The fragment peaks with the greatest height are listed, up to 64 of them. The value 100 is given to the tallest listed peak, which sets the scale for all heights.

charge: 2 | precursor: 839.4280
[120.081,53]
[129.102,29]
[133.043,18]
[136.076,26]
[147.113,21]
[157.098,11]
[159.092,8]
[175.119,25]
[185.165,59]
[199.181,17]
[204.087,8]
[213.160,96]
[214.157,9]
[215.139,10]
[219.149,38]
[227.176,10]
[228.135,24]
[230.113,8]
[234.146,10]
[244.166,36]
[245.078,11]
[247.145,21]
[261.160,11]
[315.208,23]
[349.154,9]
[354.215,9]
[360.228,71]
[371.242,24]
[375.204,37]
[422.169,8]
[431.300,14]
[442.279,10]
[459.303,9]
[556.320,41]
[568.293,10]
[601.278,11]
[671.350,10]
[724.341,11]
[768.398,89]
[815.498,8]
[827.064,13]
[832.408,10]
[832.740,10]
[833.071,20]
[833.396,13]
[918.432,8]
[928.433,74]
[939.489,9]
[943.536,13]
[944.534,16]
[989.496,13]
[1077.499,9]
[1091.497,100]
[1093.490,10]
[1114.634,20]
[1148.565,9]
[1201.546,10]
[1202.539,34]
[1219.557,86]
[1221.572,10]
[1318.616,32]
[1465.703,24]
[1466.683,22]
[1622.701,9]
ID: VIFVQYC[Carbamidomethyl]PDNAPVR - high, 99%
Molecular formula: C76H116N20O21S; Calculated monoisotopic mass: 1676.8345 Da; Precursor error: +4.2 ppm; Measured neutral mass: 1676.841 Da
Peak identities: y1 (175.12), y3 (371.24), y4 (442.28), y5 (556.32), y6 (671.35), y7 (768.40), y8 (928.43), y9 (1091.50), y10 (1219.56), y11 (1318.62), y12 (1465.70), b2 (213.16), b3 (360.23), b4 (459.30), y3-NH3 (354.22), y10-H2O (1201.55), y10-NH3 (1202.54), y10-H2O++ (601.28), y12-H2O++ (724.34), b8-H2O (989.50), a2 (185.17), a4 (431.30), internal-FV-CO (219.15), internal-VQ (228.14), internal-FV (247.15), internal-IF (261.16), internal-FVQ (375.20), F immonium (120.08), C(cam) immonium (133.04), Y immonium (136.08)

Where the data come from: Peptides were produced with trypsin as the protease. Fragmentation method: HCD.